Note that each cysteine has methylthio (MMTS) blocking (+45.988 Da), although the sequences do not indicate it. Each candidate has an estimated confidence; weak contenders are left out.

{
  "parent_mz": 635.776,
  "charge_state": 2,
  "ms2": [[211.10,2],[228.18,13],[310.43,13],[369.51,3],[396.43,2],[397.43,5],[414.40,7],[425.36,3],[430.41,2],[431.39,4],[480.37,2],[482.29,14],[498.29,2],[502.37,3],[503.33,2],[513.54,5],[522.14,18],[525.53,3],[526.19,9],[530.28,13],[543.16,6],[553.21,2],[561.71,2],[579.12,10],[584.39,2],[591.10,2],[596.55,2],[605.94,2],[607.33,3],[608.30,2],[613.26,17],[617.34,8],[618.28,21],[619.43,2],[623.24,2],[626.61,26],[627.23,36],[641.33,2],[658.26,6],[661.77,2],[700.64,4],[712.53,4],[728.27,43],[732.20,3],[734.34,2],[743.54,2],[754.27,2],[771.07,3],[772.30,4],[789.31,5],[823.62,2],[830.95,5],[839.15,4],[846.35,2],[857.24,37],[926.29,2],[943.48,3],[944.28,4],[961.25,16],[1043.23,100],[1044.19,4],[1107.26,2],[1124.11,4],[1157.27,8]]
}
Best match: LNWEDMGDYK 99%
PTMs: none
Theoretical neutral mass: 1269.5336 Da
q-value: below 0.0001
Taxon: Bemisia tabaci
Neutral mass: 1269.537 Da
Residues the ladder does not order: Y9-K10
Marked peaks:
mz,ion
211.10,b2-NH3+
228.18,b2+
310.43,y2+
425.36,y3+
482.29,y4+
522.14,y8++
526.19,b4-NH3+
543.16,b4+
579.12,y9++
613.26,y5+
627.23,parent-H2O++
641.33,b5-NH3+
658.26,b5+
728.27,y6+
772.30,b6-NH3+
789.31,b6+
839.15,y7-H2O+
846.35,b7+
857.24,y7+
943.48,b8-H2O+
944.28,b8-NH3+
961.25,b8+
1043.23,y8+
1044.19,y8+ isotope
1107.26,b9-NH3+

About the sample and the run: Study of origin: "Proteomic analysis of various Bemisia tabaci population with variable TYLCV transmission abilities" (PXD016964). The sample is from Bemisia tabaci. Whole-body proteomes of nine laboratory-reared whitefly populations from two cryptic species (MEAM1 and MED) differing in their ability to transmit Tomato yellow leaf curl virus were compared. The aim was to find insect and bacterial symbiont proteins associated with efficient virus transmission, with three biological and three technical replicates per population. Conditions of this sample: material: whole adult insects; medium: cotton seedlings. The peptides come from proteins digested with trypsin. The instrument in this experiment was LTQ Orbitrap Velos. Expect fragment mass errors of up to 0.5 m/z.